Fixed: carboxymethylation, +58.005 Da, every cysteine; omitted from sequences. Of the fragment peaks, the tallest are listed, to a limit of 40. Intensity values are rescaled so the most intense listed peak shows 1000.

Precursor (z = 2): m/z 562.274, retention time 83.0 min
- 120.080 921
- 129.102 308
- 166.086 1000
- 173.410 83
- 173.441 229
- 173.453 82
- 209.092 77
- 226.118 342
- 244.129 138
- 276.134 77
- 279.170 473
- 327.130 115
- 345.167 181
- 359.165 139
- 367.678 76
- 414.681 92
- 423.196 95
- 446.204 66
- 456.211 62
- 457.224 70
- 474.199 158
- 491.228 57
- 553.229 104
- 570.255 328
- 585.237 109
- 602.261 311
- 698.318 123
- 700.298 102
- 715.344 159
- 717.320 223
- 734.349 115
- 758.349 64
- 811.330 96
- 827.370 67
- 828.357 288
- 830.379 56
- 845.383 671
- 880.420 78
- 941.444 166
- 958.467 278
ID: DKPDNFQLF (firm, 99%)
Modifications: none
Elemental formula: C52H74N12O16
Theoretical neutral mass: 1122.5346 Da
Share of listed intensity explained: 78%
Protein's organism: Bos taurus
Termini: one end was not made by the enzyme
Fragment matches: 166.086 = y1 | 279.170 = y2 | 880.420 = y7 | 244.129 = b2 | 456.211 = b4 | 570.255 = b5 | 717.320 = b6 | 359.165 = b6²⁺ | 845.383 = b7 | 423.196 = b7²⁺ | 958.467 = b8 | 226.118 = b2-H2O | 553.229 = b5-NH3 | 700.298 = b6-NH3 | 827.370 = b7-H2O | 828.357 = b7-NH3 | 414.681 = b7-NH3²⁺ | 941.444 = b8-NH3 | 276.134 = int. FQ | 327.130 = int. PDN | 474.199 = int. PDNF | 602.261 = int. PDNFQ | 715.344 = int. PDNFQL | 120.080 = immonium F

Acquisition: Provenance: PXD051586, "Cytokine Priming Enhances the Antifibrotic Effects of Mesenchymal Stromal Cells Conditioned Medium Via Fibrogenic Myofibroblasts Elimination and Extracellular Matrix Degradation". The sample material stems from Homo sapiens. The sample: strain: adipose-derived mesenchymal stromal cells; material: conditioned medium; treatment: none (resting); extract: proteins retained on 3 kDa filter. Digestion was done with trypsin. The data come from Orbitrap Fusion.